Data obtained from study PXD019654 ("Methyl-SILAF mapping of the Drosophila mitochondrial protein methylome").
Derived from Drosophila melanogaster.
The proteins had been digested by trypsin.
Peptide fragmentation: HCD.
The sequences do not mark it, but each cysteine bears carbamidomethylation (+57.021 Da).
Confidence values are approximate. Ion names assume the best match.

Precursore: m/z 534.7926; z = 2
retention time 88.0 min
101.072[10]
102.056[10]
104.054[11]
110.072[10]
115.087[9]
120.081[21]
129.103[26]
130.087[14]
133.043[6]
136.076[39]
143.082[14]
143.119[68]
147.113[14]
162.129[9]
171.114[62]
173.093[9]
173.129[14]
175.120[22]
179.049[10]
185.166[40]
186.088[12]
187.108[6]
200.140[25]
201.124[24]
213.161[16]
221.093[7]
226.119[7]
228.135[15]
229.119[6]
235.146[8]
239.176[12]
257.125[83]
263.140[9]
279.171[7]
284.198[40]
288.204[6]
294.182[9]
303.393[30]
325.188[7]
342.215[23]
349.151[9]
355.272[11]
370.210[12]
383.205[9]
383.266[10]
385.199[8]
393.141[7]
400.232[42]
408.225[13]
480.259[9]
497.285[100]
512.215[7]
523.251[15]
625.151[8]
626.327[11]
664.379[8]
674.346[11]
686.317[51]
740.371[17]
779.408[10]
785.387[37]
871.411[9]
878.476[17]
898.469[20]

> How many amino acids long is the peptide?
A total of 9 residues.

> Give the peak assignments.
a2 = 143.12; b2 = 171.11; y5 = 686.32; b3 = 284.20; imm. Y = 136.08; y6 = 785.39; y1-18 = 129.10; imm. F = 120.08; y7 = 898.47; y4 = 523.25; y1-17 = 130.09; y1 = 147.11; y3 = 408.23; a4 = 355.27; b4 = 383.27; y2 = 294.18; YDN internal = 393.14

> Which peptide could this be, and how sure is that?
AVIVYDNFK
Probability correct: 99%
Other possibilities: none

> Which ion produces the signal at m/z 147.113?
m/z 147.113 is assigned as y1, that is, the last residue (K), charge 1+.

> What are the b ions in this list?
b2, b3 and b4.

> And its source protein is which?
MIP04578p (C1C5A7), residues 70 to 78 (not unique: other genes encoding it, 2).

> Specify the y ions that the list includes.
y1, y2, y3, y4, y5, y6 and y7.